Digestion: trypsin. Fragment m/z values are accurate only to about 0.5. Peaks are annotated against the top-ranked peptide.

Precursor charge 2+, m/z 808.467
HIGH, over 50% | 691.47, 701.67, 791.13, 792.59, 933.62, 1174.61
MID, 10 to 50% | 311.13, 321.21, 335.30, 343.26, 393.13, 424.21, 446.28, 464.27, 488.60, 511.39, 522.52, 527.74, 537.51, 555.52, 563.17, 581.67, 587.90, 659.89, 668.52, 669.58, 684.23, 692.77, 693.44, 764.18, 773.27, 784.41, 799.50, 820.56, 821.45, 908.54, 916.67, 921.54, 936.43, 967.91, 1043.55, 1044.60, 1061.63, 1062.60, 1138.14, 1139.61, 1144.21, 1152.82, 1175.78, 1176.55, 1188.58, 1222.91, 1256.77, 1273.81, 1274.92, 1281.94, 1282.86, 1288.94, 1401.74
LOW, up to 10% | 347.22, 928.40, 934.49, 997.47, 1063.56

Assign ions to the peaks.
- 335.30: y3
- 464.27: y4
- 691.47: y6
- 820.56: y7
- 933.62: y8
- 1061.63: y9
- 1174.61: y10
- 587.90: y10++
- 1273.81: y11
- 1401.74: y12
- 701.67: y12++
- 343.26: b3
- 555.52: b5
- 1152.82: b10
- 1281.94: b11
- 446.28: y4-H2O
- 1044.60: y9-NH3
- 1256.77: y11-NH3
- 908.54: b8-NH3
- 799.50: prec-H2O++
- 934.49: y8 iso1
- 1175.78: y10 iso1
- 1282.86: b11 iso1

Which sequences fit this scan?
TIQVLQIEKVESTK (confidence 99%)

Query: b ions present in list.
b3, b5, b10 and b11.

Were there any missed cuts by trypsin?
1; cleavage was missed after K9.